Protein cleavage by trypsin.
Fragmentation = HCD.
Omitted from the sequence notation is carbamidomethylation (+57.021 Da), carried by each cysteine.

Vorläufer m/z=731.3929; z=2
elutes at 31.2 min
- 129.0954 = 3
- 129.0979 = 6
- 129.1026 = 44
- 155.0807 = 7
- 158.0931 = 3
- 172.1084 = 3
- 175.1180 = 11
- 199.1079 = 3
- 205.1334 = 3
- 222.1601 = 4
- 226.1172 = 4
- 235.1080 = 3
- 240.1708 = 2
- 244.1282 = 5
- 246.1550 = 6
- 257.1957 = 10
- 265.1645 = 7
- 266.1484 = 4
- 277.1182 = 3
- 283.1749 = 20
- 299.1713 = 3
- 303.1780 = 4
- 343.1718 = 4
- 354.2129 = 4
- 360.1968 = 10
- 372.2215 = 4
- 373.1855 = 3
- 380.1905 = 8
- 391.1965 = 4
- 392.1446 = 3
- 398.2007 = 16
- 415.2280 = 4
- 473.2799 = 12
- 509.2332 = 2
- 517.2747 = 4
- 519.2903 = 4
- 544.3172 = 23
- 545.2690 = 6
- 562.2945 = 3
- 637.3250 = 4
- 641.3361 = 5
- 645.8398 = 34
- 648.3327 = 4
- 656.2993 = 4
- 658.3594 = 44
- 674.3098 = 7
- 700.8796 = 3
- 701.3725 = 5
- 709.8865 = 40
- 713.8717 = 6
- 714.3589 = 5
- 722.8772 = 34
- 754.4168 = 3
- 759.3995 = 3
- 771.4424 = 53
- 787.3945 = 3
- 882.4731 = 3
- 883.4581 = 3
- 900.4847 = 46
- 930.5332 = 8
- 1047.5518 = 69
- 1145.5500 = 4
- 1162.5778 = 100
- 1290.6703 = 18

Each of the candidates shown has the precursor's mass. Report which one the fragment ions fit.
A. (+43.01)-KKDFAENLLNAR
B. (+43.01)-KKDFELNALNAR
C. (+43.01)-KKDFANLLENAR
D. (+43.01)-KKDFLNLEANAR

B fits best. Matches among the b and y ions: 12 for A, 15 for B, 11 for C and 12 for D.

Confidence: very strong
Fragment assignments: 158.0931 y1-NH3 | 172.1084 b1 | 175.1180 y1 | 244.1282 int KD | 246.1550 y2 | 277.1182 int FE | 283.1749 b2-NH3 | 299.1713 int LNA | 343.1718 y3-NH3 | 360.1968 y3 | 391.1965 int KDF | 392.1446 int DFE | 398.2007 b3-NH3 | 415.2280 b3 | 473.2799 y4 | 544.3172 y5 | 545.2690 b4-NH3 | 562.2945 b4 | 637.3250 y11-NH3^2+ | 641.3361 y6-NH3 | 645.8398 y11^2+ | 658.3594 y6 | 674.3098 b5-NH3 | 722.8772 prec-NH3^2+ | 754.4168 y7-NH3 | 771.4424 y7 | 787.3945 b6-NH3 | 882.4731 y8-H2O | 883.4581 y8-NH3 | 900.4847 y8 | 1047.5518 y9 | 1145.5500 y10-NH3 | 1162.5778 y10 | 1290.6703 y11